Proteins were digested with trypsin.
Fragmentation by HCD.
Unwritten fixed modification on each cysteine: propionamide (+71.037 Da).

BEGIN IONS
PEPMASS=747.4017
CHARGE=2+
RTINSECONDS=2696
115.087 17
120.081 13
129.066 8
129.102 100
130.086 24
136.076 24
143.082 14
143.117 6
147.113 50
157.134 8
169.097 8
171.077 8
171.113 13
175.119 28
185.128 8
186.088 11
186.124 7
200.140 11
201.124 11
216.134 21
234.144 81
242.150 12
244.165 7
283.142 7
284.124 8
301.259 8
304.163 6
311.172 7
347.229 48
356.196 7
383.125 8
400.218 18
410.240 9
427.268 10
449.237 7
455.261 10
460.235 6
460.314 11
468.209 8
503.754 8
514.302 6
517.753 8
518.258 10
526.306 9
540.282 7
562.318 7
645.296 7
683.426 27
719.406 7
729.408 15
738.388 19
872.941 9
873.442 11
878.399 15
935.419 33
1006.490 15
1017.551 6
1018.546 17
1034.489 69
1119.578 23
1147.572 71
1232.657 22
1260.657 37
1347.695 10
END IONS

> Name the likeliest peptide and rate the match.
#1 ERTQAYEGVIISK: 98%

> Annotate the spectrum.
* 129.10 = y(1)-H2O+
* 130.09 = y(1)-NH3+
* 136.08 = imm. Y
* 147.11 = y(1)+
* 201.12 = internal-IS
* 216.13 = y(2)-H2O+
* 234.14 = y(2)+
* 347.23 = y(3)+
* 460.31 = y(4)+
* 468.21 = b(8)++
* 517.75 = b(9)++
* 518.26 = b(9)++ iso1
* 738.39 = precursor-H2O++
* 878.40 = b(7)+
* 935.42 = b(8)+
* 1006.49 = a(9)+
* 1034.49 = b(9)+
* 1119.58 = a(10)+
* 1147.57 = b(10)+
* 1232.66 = a(11)+
* 1260.66 = b(11)+
* 1347.70 = b(12)+

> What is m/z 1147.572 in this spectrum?
The ion observed at m/z 1147.572 is b(10)+. It represents the first 10 residues (ERTQAYEGVI), charge 1+.

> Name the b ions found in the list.
b7, b8, b9, b10, b11 and b12.

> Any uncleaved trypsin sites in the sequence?
Count: 1. Location: after R2.